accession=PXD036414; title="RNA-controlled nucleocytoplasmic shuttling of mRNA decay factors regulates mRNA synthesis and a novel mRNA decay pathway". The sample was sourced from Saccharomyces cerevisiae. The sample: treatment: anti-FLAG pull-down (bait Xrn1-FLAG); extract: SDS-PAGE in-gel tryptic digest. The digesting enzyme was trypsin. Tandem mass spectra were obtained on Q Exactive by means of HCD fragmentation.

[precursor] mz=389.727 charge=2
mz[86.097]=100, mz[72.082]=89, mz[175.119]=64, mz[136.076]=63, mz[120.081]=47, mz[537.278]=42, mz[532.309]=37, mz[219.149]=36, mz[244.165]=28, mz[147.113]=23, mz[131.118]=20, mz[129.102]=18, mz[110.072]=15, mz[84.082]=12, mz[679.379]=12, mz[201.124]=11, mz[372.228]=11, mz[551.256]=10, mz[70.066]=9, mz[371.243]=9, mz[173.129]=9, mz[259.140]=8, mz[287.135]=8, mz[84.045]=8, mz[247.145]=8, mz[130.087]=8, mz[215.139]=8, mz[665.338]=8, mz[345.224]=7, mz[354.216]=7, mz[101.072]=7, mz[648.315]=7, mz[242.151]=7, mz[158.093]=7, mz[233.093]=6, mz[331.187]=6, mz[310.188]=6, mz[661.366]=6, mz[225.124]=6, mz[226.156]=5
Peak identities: 72.08 is imm(V) | 120.08 is imm(F) | 532.31 is y5 | 219.15 is a2 | 147.11 is y1 | 129.10 is y1-H2O | 84.08 is imm(K-NH3) | 679.38 is y6 | 287.14 is internal TGQ | 84.05 is imm(Q-NH3) | 247.15 is b2 | 130.09 is y1-NH3 | 101.07 is imm(Q) | 331.19 is y6-H2O++ | 661.37 is y6-H2O
Proposed peptide: VFTGQVK 95%
PTMs: none
Calculated monoisotopic mass: 777.4385 Da
Bonds covered: 3 of 6
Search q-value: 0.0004
Taxon: Saccharomyces cerevisiae
Residues the ladder does not order: T3-V6